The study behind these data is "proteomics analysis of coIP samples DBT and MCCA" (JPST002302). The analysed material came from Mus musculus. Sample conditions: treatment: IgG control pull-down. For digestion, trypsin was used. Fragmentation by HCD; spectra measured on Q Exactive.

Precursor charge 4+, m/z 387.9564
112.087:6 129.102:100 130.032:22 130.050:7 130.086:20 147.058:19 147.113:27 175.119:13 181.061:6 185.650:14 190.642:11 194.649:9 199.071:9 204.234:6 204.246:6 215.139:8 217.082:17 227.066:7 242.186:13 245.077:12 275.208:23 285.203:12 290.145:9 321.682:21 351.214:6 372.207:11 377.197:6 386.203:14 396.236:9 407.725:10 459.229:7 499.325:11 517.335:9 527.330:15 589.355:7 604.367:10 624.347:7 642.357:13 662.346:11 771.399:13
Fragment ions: 147.113 (y1) | 275.208 (y2) | 194.649 (y3²⁺) | 517.335 (y4) | 285.203 (b2) | 527.330 (b4) | 642.357 (b5) | 321.682 (b5²⁺) | 771.399 (b6) | 386.203 (b6²⁺) | 129.102 (y1-H2O) | 130.086 (y1-NH3) | 499.325 (y4-H2O) | 190.642 (b3-H2O²⁺) | 624.347 (b5-H2O) | 377.197 (b6-H2O²⁺) | 112.087 (immonium R-NH3)
What it could be: {"RKLEDEC[Carbamidomethyl]TELKK": "confident, 99%"}
Calculated monoisotopic mass: 1547.7977 Da | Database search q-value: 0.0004 | Source protein: Myosin-7B (Myh7b, A2AQP0) | Residues the ladder does not order: R1-K2, L3-E4, C7-T8